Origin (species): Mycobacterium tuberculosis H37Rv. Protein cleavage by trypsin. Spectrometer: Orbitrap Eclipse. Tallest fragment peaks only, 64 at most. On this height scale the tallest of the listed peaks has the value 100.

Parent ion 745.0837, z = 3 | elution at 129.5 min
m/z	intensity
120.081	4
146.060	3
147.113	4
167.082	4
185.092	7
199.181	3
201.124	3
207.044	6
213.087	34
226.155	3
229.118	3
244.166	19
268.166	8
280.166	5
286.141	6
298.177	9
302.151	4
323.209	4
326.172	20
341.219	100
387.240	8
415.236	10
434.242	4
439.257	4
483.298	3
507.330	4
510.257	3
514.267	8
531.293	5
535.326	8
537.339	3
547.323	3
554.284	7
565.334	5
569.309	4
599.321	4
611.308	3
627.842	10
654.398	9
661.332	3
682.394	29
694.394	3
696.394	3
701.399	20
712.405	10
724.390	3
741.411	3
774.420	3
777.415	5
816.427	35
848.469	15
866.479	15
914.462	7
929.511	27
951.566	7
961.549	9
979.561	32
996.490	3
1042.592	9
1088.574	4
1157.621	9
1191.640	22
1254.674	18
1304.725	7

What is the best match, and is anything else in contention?
FPGLPGLPSLPDIIDGLW[+3.9949]PPK, 0.90

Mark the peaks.
120.081 is immonium F | 147.113 is y1 | 167.082 is internal PS-18 | 185.092 is internal PS | 201.124 is internal SL | 213.087 is internal PD | 226.155 is y2-18 | 229.118 is internal DI | 244.166 is y2 | 268.166 is internal PGL | 280.166 is internal LPS-18 | 286.141 is internal IDG | 298.177 is internal LPS | 302.151 is b3 | 323.209 is y3-18 | 326.172 is internal LPD | 341.219 is y3 | 387.240 is a4 | 415.236 is b4 | 439.257 is internal LPDI | 510.257 is internal PSLPD | 514.267 is y4-17 | 531.293 is y4 | 535.326 is internal PGLPGL | 554.284 is internal PDIID | 565.334 is internal PGLPSL | 569.309 is b6 | 611.308 is internal PDIIDG | 627.842 is y11^2+ | 654.398 is a7 | 682.394 is b7 | 701.399 is y6 | 816.427 is y7 | 848.469 is b9-18 | 866.479 is b9 | 929.511 is y8 | 951.566 is a10 | 961.549 is b10-18 | 979.561 is b10 | 1042.592 is y9 | 1157.621 is y10 | 1191.640 is b12 | 1254.674 is y11 | 1304.725 is b13